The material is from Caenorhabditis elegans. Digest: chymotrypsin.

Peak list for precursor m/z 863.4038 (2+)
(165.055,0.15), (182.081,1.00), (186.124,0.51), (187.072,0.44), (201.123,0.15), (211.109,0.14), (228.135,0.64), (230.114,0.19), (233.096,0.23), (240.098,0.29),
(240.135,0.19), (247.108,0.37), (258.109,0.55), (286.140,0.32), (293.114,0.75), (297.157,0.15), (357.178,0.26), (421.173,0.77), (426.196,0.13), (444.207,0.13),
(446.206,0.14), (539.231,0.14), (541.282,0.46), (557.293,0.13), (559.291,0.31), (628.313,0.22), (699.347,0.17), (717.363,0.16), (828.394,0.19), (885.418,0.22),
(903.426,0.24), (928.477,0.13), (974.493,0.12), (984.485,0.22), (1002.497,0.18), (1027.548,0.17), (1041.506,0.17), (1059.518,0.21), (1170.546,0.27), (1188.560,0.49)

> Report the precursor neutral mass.
M = (m/z − 1.00728) × 2 = 1724.793 Da.

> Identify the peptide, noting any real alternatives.
EMGKISAEGVGEVQEY 99%

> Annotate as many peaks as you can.
182.081 -> y1 | 186.124 -> internal GK | 187.072 -> internal EG | 201.123 -> internal IS | 228.135 -> internal VQ | 230.114 -> internal QE-CO | 233.096 -> a2 | 240.098 -> internal QE-H2O | 258.109 -> internal QE | 286.140 -> internal EGV | 293.114 -> y2-H2O | 357.178 -> internal EVQ | 421.173 -> y3-H2O | 446.206 -> b4 | 541.282 -> b5-H2O | 559.291 -> b5 | 628.313 -> b6-H2O | 699.347 -> b7-H2O | 717.363 -> b7 | 828.394 -> b8-H2O | 885.418 -> b9-H2O | 903.426 -> b9 | 974.493 -> a10 | 984.485 -> b10-H2O | 1002.497 -> b10 | 1041.506 -> b11-H2O | 1059.518 -> b11 | 1170.546 -> b12-H2O | 1188.560 -> b12

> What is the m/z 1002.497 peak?
What appears at m/z 1002.497 is b10, namely the first 10 residues (EMGKISAEGV), charge 1+.

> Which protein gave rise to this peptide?
Putative aldehyde dehydrogenase family 7 member A1 homolog (alh-9, P46562), residues 125 to 140.